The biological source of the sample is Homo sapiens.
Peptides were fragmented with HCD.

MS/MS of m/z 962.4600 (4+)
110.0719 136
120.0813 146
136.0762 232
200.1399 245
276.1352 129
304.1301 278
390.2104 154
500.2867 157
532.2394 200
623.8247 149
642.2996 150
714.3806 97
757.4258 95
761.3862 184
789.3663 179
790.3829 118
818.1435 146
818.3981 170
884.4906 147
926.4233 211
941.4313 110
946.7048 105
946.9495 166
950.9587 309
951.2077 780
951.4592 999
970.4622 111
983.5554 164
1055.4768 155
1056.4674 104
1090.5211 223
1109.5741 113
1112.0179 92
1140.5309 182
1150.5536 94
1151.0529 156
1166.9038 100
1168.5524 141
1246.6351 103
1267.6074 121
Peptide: AYN[+0.9840]LDPQRPVHFQGPADSFFGYAVLEHFHDNTR
Probability: 30%
Next best: AYNLDPQRPVHFQGPADSFFGYAVLEHFHDNTR via the M+1 peak (confidence 25%); AYNLDPQRPVHFQ[+0.9840]GPADSFFGYAVLEHFHDNTR (confidence 20%); AYNLDPQ[+0.9840]RPVHFQGPADSFFGYAVLEHFHDNTR (confidence 20%)
From protein: Integrin alpha-9 (ITGA9, Q13797) | Residues: 29-61
Annotated peaks for the first candidate: 110.0719 imm(H), 120.0813 imm(F), 136.0762 imm(Y), 390.2104 y3, 642.2996 y5, 789.3663 y6, 926.4233 y7, 970.4622 y16++, 1055.4768 y8, 1090.5211 y28+++, 1112.0179 y19++, 1140.5309 y20++, 1150.5536 y9-H2O, 1168.5524 y9, 1267.6074 y10